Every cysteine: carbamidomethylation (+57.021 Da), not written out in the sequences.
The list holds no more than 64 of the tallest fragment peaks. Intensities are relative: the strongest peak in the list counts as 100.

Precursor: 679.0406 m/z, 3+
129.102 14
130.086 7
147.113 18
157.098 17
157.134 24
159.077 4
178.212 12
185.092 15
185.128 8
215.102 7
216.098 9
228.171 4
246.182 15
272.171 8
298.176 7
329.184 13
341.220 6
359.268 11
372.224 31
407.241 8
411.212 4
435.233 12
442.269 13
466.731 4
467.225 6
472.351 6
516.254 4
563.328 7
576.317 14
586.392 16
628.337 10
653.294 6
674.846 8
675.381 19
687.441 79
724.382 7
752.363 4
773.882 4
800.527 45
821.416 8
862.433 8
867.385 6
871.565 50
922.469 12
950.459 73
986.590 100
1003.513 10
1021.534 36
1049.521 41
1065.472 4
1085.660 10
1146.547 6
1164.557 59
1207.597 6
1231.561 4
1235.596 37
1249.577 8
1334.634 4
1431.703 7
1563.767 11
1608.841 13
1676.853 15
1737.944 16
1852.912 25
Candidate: SPLHKEEEVDALTNLLVK
Certainty: 99%
Modified residues: none; Molecular formula: C90H151N23O30; Monoisotopic mass: 2034.0997 Da; Precursor error: +0.1 ppm; Intensity explained: 81%; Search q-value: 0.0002; Species: Trichoplusia ni; Observed mass: 2034.100 Da; Residues the ladder does not order: S1-P2
Fragment assignments: y1-H2O (129.102), y1-NH3 (130.086), y1 (147.113), a2 (157.098), internal-AL-CO (157.134), b2 (185.092), internal-AL (185.128), internal-VD (215.102), internal-TN (216.098), y2-H2O (228.171), y2 (246.182), b3 (298.176), internal-LTN (329.184), internal-NLL (341.220), y3 (359.268), a4 (407.241), b7(2+) (411.212), b4 (435.233), internal-LTNL (442.269), b8-H2O(2+) (466.731), b8-NH3(2+) (467.225), y4 (472.351), b5 (563.328), y5 (586.392), b12(2+) (674.846), y6 (687.441), b14-NH3(2+) (773.882), y7 (800.527), b7 (821.416), y8 (871.565), a8 (922.469), b8 (950.459), y9 (986.590), a9 (1021.534), b9 (1049.521), y10 (1085.660), b10-H2O (1146.547), b10 (1164.557), a11 (1207.597), b11 (1235.596), b13-H2O (1431.703), b14 (1563.767), b15 (1676.853), y15 (1737.944)

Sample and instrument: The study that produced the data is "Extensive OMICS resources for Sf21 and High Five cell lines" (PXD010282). Species in the dataset: Spodoptera frugiperda and Trichoplusia ni. Sample details: strain: High Five; material: cells; extract: tryptic peptides, high pH reversed-phase prefractionated; method: MaxQuant Andromeda peak list, HCD FTMS. For digestion, trypsin was used. Processing: isotope clusters collapsed and converted to charge 1; other peaks left as measured.